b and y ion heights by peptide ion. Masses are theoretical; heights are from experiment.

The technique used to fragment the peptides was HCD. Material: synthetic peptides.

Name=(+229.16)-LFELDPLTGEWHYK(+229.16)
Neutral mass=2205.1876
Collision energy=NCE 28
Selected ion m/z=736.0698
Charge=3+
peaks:
    (338.703 35) [y3(2+)]
    (343.254 8) [b1]
    (376.276 27) [y1]
    (431.742 27) [y4(2+)]
    (496.264 5) [y5(2+)]
    (524.774 9) [y6(2+)]
    (539.339 45) [y2]
    (575.298 13) [y7(2+)]
    (619.365 11) [b3]
    (676.398 34) [y3]
    (680.367 100) [y9(2+)]
    (732.449 6) [b4]
    (834.435 21) [b12(2+)]
    (847.476 88) [b5]
    (862.477 12) [y4]
    (915.967 7) [b13(2+)]
    (1048.541 8) [y6]
    (1057.613 11) [b7]
    (1344.725 17) [b10]
$$$$

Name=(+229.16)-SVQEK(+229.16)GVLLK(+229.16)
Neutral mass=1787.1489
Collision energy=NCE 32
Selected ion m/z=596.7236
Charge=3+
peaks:
    (317.202 27) [b1]
    (376.276 50) [y1]
    (416.271 21) [b2]
    (489.360 39) [y2]
    (515.818 56) [b5(2+)]
    (544.329 53) [b3]
    (558.399 80) [y6(2+)]
    (593.863 100) [b7(2+)]
    (602.444 50) [y3]
    (622.921 25) [y7(2+)]
    (650.405 64) [b8(2+)]
    (673.372 27) [b4]
    (686.950 32) [y8(2+)]
    (701.512 7) [y4]
    (706.948 34) [b9(2+)]
    (736.484 33) [y9(2+)]
    (758.534 19) [y5]
$$$$

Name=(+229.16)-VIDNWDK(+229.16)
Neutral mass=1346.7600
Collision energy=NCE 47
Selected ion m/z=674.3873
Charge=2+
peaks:
    (329.239 100) [b1]
    (376.276 70) [y1]
    (442.323 16) [b2]
    (491.303 14) [y2]
    (557.350 37) [b3]
    (671.393 8) [b4]
    (677.382 5) [y3]
    (791.425 5) [y4]
    (906.452 2) [y5]
    (972.499 2) [b6]
    (1019.536 1) [y6]
$$$$

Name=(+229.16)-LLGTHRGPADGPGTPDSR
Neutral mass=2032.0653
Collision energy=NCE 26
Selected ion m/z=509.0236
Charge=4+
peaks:
    (175.119 1) [y1]
    (237.619 44) [y4(2+)]
    (262.151 41) [y2]
    (288.143 6) [y5(2+)]
    (343.254 1) [b1]
    (365.180 22) [y7(2+)]
    (377.178 7) [y3]
    (378.231 1) [b9(3+)]
    (393.691 3) [y8(2+)]
    (416.573 16) [b10(3+)]
    (435.581 29) [b11(3+)]
    (454.287 3) [b6(2+)]
    (467.932 16) [b12(3+)]
    (474.231 85) [y4]
    (482.798 2) [b7(2+)]
    (486.939 37) [b13(3+)]
    (513.360 1) [b3]
    (520.621 25) [b14(3+)]
    (566.843 7) [b9(2+)]
    (575.278 10) [y5]
    (591.314 3) [b16(3+)]
    (624.357 40) [b10(2+)]
    (632.300 22) [y6]
    (652.867 100) [b11(2+)]
    (729.353 4) [y7]
    (729.904 33) [b13(2+)]
    (780.428 15) [b14(2+)]
    (786.374 3) [y8]
$$$$

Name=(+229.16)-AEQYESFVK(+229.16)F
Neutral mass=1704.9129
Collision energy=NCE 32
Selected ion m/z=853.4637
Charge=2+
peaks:
    (301.207 25) [b1]
    (430.250 42) [b2]
    (523.344 51) [y2]
    (558.308 33) [b3]
    (622.413 24) [y3]
    (721.372 27) [b4]
    (769.481 20) [y4]
    (770.924 100) [b9(2+)]
    (850.414 47) [b5]
    (856.513 48) [y5]
    (937.446 31) [b6]
    (985.556 31) [y6]
    (1084.515 40) [b7]
    (1148.619 33) [y7]
    (1183.583 44) [b8]
    (1276.677 23) [y8]
    (1405.720 25) [y9]
$$$$

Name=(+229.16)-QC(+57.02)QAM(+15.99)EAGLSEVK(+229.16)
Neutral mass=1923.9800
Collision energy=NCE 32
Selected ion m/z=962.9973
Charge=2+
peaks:
    (358.229 63) [b1]
    (376.276 100) [y1]
    (475.344 58) [y2]
    (518.259 32) [b2]
    (604.387 26) [y3]
    (646.318 42) [b3]
    (691.419 47) [y4]
    (717.355 42) [b4]
    (804.503 11) [y5]
    (861.524 53) [y6]
    (864.391 11) [b5]
    (932.561 47) [y7]
    (993.433 21) [b6]
    (1061.604 26) [y8]
    (1064.470 16) [b7]
    (1121.492 11) [b8]
    (1208.639 5) [y9]
    (1234.576 11) [b9]
    (1279.677 11) [y10]
    (1450.650 11) [b11]
    (1549.719 11) [b12]
    (1567.766 11) [y12]
$$$$

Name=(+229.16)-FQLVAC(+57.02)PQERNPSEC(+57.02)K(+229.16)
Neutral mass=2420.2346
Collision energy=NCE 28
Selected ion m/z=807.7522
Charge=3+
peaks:
    (376.276 30) [y1]
    (377.239 100) [b1]
    (425.221 33) [y5(2+)]
    (482.242 9) [y6(2+)]
    (505.297 79) [b2]
    (536.306 62) [y2]
    (560.293 87) [y7(2+)]
    (618.381 58) [b3]
    (624.814 8) [y8(2+)]
    (665.349 11) [y3]
    (717.450 61) [b4]
    (729.890 56) [b10(2+)]
    (737.370 59) [y10(2+)]
    (752.381 13) [y4]
    (786.911 76) [b11(2+)]
    (817.385 32) [y11(2+)]
    (849.434 74) [y5]
    (852.903 71) [y12(2+)]
    (878.954 4) [b13(2+)]
    (902.438 46) [y13(2+)]
    (943.475 32) [b14(2+)]
    (948.517 38) [b6]
    (958.980 36) [y14(2+)]
    (963.477 22) [y6]
    (1023.009 50) [y15(2+)]
    (1173.629 4) [b8]
    (1302.671 5) [b9]
$$$$

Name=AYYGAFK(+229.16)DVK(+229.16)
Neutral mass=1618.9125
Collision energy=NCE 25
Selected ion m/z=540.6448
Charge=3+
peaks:
    (235.108 24) [b2]
    (376.276 28) [y1]
    (398.171 6) [b3]
    (455.193 3) [b4]
    (474.318 27) [y4(2+)]
    (475.344 10) [y2]
    (515.782 3) [b7(2+)]
    (526.230 4) [b5]
    (547.852 51) [y5(2+)]
    (573.295 2) [b8(2+)]
    (583.371 23) [y6(2+)]
    (590.371 22) [y3]
    (611.882 100) [y7(2+)]
    (622.829 1) [b9(2+)]
    (673.298 1) [b6]
    (693.413 96) [y8(2+)]
    (774.945 3) [y9(2+)]
$$$$

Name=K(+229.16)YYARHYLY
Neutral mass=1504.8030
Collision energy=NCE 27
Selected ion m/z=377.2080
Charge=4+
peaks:
    (182.081 61) [y1]
    (295.165 24) [y2]
    (350.201 6) [b6(3+)]
    (383.522 7) [y8(3+)]
    (404.556 2) [b7(3+)]
    (411.716 22) [y6(2+)]
    (456.269 38) [b5(2+)]
    (493.248 100) [y7(2+)]
    (521.328 25) [b2]
    (524.798 95) [b6(2+)]
    (574.780 27) [y8(2+)]
    (606.330 44) [b7(2+)]
    (751.389 9) [y5]
    (755.429 2) [b4]
    (822.426 33) [y6]
    (911.530 2) [b5]
    (985.489 10) [y7]
$$$$

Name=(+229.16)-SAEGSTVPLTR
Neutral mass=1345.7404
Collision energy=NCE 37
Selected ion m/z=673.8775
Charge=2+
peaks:
    (175.119 100) [y1]
    (276.167 13) [y2]
    (317.202 43) [b1]
    (388.239 25) [b2]
    (389.251 4) [y3]
    (486.303 48) [y4]
    (517.282 38) [b3]
    (574.303 13) [b4]
    (585.372 12) [y5]
    (661.335 23) [b5]
    (686.420 6) [y6]
    (762.383 75) [b6]
    (773.452 6) [y7]
    (830.473 39) [y8]
    (861.452 62) [b7]
    (958.504 2) [b8]
    (959.516 15) [y9]
    (1030.553 21) [y10]
    (1071.588 7) [b9]
    (1172.636 12) [b10]
$$$$

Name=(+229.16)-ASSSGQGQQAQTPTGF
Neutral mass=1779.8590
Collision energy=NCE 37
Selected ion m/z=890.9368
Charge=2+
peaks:
    (166.086 10) [y1]
    (223.108 11) [y2]
    (301.207 7) [b1]
    (324.155 22) [y3]
    (388.239 7) [b2]
    (421.208 100) [y4]
    (522.256 29) [y5]
    (562.303 20) [b4]
    (619.325 7) [b5]
    (747.383 40) [b6]
    (804.405 19) [b7]
    (932.464 43) [b8]
    (1060.522 40) [b9]
    (1131.559 33) [b10]
    (1259.618 35) [b11]
    (1360.665 15) [b12]
$$$$

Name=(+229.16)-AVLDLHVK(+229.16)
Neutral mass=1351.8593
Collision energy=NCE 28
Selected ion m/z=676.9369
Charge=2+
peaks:
    (301.207 30) [b1]
    (376.276 93) [y1]
    (400.276 45) [b2]
    (475.344 43) [y2]
    (513.360 28) [b3]
    (612.403 29) [y3]
    (628.387 100) [b4]
    (725.487 82) [y4]
    (741.471 47) [b5]
    (878.530 34) [b6]
    (953.598 28) [y6]
    (977.598 23) [b7]
$$$$